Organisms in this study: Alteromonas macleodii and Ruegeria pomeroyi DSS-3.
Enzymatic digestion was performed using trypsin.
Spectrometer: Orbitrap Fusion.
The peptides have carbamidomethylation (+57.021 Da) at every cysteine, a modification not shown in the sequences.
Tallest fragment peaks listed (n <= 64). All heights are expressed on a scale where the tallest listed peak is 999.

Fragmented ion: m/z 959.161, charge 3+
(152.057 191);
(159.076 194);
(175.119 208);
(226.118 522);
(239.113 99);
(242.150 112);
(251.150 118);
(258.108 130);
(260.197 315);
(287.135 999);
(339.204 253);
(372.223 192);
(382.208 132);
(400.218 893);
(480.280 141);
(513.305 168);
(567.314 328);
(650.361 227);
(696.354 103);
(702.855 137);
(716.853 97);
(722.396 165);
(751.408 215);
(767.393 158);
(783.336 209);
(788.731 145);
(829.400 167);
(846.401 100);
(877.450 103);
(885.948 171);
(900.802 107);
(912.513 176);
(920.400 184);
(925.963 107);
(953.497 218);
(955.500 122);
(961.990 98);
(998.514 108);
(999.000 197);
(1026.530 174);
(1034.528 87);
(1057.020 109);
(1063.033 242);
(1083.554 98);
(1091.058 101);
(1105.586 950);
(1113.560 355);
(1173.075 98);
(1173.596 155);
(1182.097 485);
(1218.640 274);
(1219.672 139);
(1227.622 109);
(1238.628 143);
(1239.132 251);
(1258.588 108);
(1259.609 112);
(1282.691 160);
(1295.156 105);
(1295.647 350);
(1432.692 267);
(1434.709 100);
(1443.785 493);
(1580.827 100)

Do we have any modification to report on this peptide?
No, none to report.

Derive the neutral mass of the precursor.
2874.461 Da, which is the difference m/z − 1.00728 multiplied by 3.

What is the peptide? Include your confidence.
SAQLIHTGFAGPDHPQLPQLAESGYLK
Chance of being right: 99%

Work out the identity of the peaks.
287.135,b3
1105.586,y10
400.218,b4
226.118,internal-PQ
1443.785,y13
1182.097,y22(2+)
1113.560,y21(2+)
1295.647,b13
567.314,y5
260.197,y2
1432.692,b14
339.204,internal-PQL
1239.132,y23(2+) 13C
1063.033,y20(2+)
650.361,b6
953.497,prec-NH3(3+)
751.408,b7
159.076,b2
372.223,a4
1026.530,b10
885.948,b17(2+)
513.305,b5
829.400,b16(2+)
722.396,y13(2+)
767.393,y7
1238.628,y23(2+)
480.280,y4
382.208,b4-H2O
955.500,b9
251.150,internal-IH
242.150,internal-QL
998.514,b19(2+)
925.963,b18-NH3(2+)
696.354,y6
1580.827,y14
239.113,internal-HT
1083.554,b11
1173.075,y22-H2O(2+)
716.853,b14(2+)
1034.528,y19(2+)